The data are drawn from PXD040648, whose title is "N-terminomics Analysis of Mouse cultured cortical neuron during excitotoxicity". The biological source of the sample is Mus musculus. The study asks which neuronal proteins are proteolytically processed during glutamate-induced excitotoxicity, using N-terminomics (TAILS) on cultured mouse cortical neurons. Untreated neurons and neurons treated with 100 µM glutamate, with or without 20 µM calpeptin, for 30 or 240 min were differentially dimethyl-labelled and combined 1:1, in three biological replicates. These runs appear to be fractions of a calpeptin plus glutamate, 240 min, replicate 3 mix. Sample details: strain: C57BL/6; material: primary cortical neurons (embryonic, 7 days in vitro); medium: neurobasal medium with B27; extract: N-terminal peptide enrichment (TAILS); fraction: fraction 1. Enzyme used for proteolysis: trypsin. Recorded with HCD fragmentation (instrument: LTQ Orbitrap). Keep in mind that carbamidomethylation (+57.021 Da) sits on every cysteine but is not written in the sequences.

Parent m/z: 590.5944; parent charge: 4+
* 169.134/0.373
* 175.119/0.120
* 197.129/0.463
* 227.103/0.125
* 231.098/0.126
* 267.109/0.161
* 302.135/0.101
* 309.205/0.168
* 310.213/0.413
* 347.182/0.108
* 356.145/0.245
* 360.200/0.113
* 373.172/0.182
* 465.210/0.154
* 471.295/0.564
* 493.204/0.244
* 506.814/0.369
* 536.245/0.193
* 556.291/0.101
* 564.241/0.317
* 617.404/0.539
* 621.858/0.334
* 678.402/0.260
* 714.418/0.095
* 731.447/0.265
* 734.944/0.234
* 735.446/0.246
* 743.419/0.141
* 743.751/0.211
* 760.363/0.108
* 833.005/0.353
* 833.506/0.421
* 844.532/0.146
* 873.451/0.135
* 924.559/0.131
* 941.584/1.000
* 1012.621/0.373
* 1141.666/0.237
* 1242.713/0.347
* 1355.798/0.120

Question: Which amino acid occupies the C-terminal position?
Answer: R, that is, arginine.

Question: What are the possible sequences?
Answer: (+32.06)-VAPEEHPVLLTEAPLNPK(+32.06)ANR
Confidence in the match: high
Lower-ranked matches: -

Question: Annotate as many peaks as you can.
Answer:
mz,ion
175.119,y1
360.200,y3
617.404,y5
309.205,y5 2+
731.447,y6
844.532,y7
941.584,y8
471.295,y8 2+
1012.621,y9
506.814,y9 2+
1141.666,y10
1242.713,y11
621.858,y11 2+
1355.798,y12
678.402,y12 2+
734.944,y13 2+
833.005,y15 2+
743.419,y20 3+
714.418,y6-NH3
924.559,y8-NH3
169.134,internal PV-CO
197.129,internal PV
227.103,internal PE
231.098,internal TE
267.109,internal EH
302.135,internal TEA
310.213,internal PVL
356.145,internal PEE
493.204,internal PEEH
735.446,y13 2+ isotope
743.751,y20 3+ isotope
833.506,y15 2+ isotope